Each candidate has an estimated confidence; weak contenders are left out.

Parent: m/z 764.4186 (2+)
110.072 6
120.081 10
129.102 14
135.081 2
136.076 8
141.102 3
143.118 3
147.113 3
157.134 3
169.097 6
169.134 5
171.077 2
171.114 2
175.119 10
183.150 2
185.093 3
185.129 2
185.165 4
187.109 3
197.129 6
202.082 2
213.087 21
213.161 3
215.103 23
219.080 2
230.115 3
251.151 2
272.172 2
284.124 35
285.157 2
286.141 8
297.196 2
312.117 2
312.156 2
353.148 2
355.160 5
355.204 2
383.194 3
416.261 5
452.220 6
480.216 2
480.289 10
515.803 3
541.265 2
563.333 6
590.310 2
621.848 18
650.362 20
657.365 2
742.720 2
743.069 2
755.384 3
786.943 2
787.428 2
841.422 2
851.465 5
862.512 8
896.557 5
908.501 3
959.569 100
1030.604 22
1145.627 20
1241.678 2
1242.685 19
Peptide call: VDAPDAPVLSFLQR
Assignment confidence: secure
Mods: none
Error: +8.7 ppm
Intensity explained: 78%
Annotated peaks:
mz,ion
120.081,imm. F
141.102,internal AP-CO
169.097,internal AP
169.134,internal PV-CO
175.119,y1+
185.093,internal PD-CO
185.165,internal VL-CO
187.109,a2+
197.129,internal PV
213.087,internal PD
213.161,internal VL
215.103,b2+
284.124,internal DAP
286.141,b3+
355.160,internal APDA
383.194,b4+
416.261,y3+
480.216,b5-H2O+
480.289,y8++
515.803,y9++
563.333,y4+
621.848,y11++
650.362,y5+
657.365,y12++
862.512,y7+
959.569,y8+
1030.604,y9+
1145.627,y10+
1242.685,y11+

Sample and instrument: This sample is of Burkholderia sp. H5.7(2011) origin. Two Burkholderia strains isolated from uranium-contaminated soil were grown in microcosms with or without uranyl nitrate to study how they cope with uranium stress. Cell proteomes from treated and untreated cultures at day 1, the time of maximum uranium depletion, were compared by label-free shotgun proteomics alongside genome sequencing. Conditions of this sample: strain: SRS-46; genome: SAMN08567954; material: cells; treatment: untreated (no uranium); dose: 0 µM uranium; time: 1 day; medium: 4 M medium with 0.04% yeast extract. The digest was prepared with trypsin. MS instrument: Q Exactive.